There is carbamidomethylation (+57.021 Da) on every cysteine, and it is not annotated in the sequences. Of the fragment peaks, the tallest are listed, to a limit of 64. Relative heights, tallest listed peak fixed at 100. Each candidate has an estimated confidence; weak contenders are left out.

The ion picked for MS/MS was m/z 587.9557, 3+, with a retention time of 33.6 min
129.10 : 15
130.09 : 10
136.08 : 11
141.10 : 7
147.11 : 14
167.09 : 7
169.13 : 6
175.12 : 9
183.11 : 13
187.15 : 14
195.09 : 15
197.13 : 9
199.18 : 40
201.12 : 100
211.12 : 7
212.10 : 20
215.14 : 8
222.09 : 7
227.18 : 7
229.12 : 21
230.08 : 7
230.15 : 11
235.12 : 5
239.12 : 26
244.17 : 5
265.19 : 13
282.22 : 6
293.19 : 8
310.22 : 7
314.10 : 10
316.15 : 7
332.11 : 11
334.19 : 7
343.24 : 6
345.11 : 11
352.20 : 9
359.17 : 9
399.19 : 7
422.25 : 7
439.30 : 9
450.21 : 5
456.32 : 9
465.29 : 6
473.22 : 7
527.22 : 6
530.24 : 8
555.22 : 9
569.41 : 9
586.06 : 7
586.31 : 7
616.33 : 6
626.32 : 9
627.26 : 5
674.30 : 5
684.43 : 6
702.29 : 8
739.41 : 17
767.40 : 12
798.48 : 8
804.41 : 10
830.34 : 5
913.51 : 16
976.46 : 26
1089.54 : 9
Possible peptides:
#1 DLESDIIGDTSGHFQK 90%
PTMs: none
Formula: C75H116N20O29
Intensity explained: 32%
Backbone bonds with an ion: 7 of 15
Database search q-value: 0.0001
Neutral mass: 1760.845 Da
Order not shown by the fragments: D1-L2, E3-I6, G8-D9, T10-S11, G12-H13, F14-Q15
What each peak is:
129.10  y1-H2O
130.09  y1-NH3
147.11  y1
201.12  a2
229.12  b2
314.10  internal ESD-H2O
332.11  internal ESD
422.25  y3
616.33  y5
804.41  y7
976.46  y9
1089.54  y10

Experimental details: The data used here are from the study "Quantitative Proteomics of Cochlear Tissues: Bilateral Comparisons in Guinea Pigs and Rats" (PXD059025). Species listed for the study: Rattus norvegicus and Cavia porcellus. Whole cochlear tissue from healthy guinea pigs and rats was profiled by label-free proteomics to build a cochlear proteome for each species and to compare protein expression between left and right ears. Proteins were separated by SDS-PAGE and gel slices analysed separately; only a subset of gel-slice runs from one animal per species is present here. The sample: run type: fraction series; material: cochlea (whole tissue); health: healthy; extract: SDS-PAGE in-gel trypsin digest; fraction: gel slice 4. Digest: trypsin. Instrument = Q Exactive; fragmentation = HCD.